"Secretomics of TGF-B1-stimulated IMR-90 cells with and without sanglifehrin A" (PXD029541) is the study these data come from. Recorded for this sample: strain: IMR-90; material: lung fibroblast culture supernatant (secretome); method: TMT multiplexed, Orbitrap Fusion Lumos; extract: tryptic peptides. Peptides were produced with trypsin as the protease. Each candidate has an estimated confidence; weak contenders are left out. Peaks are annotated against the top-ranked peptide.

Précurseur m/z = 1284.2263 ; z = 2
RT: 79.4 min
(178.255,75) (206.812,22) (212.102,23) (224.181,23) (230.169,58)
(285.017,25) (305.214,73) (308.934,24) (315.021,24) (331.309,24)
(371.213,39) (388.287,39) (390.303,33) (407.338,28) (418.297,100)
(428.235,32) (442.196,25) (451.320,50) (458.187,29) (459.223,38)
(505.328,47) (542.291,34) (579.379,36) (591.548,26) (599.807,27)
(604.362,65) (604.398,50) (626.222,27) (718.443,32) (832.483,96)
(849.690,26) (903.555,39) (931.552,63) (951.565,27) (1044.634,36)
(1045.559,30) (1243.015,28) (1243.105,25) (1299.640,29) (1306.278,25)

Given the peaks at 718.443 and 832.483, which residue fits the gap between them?
A gap of 114.040 fits asparagine (N), residue mass 114.043.

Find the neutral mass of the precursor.
2566.438 Da, from (m/z − 1.00728) × 2.

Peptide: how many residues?
17 residues in total.

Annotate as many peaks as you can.
intact tag (305.214), a(1) (390.303), b(1) (418.297), y(1) (451.320), internal PVFD (459.223), b(2) (505.328), y(2) (579.379), b(3) (604.398), b(4) (718.443), b(5) (832.483), a(6) (903.555), b(6) (931.552), y(5) (951.565), b(7) (1044.634)

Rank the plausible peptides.
[TMTpro]-ISVNNVLPVFDNLMQQK[TMTpro] [almost certain, 99%]

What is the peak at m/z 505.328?
At m/z 505.328: b(2), corresponding to the first 2 residues (IS), charge 1+.